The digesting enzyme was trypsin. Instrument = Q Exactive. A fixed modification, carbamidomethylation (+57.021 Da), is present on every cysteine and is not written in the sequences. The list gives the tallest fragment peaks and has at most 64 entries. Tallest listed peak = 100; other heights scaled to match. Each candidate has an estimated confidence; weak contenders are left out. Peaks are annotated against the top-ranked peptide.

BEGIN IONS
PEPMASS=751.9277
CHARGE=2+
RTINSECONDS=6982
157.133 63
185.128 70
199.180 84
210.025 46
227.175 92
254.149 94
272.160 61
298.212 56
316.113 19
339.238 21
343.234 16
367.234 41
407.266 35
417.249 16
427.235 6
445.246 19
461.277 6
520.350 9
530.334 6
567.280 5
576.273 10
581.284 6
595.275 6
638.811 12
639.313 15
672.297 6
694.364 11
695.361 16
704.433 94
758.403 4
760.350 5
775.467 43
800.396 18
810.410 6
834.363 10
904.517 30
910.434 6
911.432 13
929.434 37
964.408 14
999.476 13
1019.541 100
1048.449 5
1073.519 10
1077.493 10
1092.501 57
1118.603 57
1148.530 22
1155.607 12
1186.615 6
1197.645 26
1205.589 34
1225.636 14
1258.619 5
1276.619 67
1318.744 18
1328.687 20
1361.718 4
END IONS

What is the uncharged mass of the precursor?
1501.841 Da, found by subtracting 1.00728 from the m/z and multiplying the difference by 2.

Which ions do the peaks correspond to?
407.27 (y3 +FLK), 520.35 (y4 +L), 704.43 (y6 +PS), 775.47 (y7 +A), 904.52 (y8 +E), 1019.54 (y9 +D), 1118.60 (y10 +V), 185.13 (b2 +AL), 272.16 (b3 +S), 254.15 (b3-H2O), 367.23 (b4-H2O), 1225.64 (b12-H2O), 157.13 (a2), 316.11 (internal DEA), 445.25 (internal PSLF), 461.28 (internal SLFL)

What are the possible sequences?
ALSLVDEAPSLFLK
Certainty: 0.99

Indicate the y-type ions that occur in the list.
y3, y4, y6, y7, y8, y9 and y10.

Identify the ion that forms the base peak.
The peak at m/z 1019.541 is assigned to y9, which represents the last 9 residues (DEAPSLFLK), charge 1+.

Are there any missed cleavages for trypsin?
None present.